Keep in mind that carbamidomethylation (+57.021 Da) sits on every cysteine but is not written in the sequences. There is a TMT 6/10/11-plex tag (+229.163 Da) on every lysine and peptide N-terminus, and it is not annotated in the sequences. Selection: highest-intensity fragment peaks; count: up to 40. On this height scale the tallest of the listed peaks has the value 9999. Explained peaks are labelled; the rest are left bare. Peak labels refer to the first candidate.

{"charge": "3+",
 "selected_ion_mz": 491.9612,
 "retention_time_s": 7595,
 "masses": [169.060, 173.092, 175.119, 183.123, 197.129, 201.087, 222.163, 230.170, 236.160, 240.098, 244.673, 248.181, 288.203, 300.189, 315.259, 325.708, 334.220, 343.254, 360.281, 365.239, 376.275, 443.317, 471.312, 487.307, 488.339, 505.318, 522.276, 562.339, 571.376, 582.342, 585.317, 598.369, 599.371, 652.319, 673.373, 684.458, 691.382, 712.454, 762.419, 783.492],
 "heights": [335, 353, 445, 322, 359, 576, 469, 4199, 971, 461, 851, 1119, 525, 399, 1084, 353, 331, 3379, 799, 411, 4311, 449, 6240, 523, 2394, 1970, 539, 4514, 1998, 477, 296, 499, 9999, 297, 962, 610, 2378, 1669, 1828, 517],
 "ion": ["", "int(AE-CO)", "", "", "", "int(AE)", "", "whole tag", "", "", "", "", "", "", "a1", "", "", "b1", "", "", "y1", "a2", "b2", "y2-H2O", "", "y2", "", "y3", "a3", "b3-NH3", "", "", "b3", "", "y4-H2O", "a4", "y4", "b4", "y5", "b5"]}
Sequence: IQQIAEGEK, 99%
Theoretical neutral mass: 1472.8604 Da; Error: +0.9 ppm; Intensity explained: 80%; Protein: Flotillin-2 (FLOT2, Q14254); Species: Homo sapiens; Precursor neutral mass: 1472.862 Da; Stretches of unproven order: none

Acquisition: The sample under study is from Homo sapiens. Conditions of this sample: material: lung tissue; clinical group: never-smoker lung adenocarcinoma without EGFR or ALK alteration; extract: tryptic peptides, high-pH reversed-phase fraction, global proteome; fraction: 16. Digestion enzyme: trypsin. The fragmentation method was HCD, and the measurements were made on Q Exactive.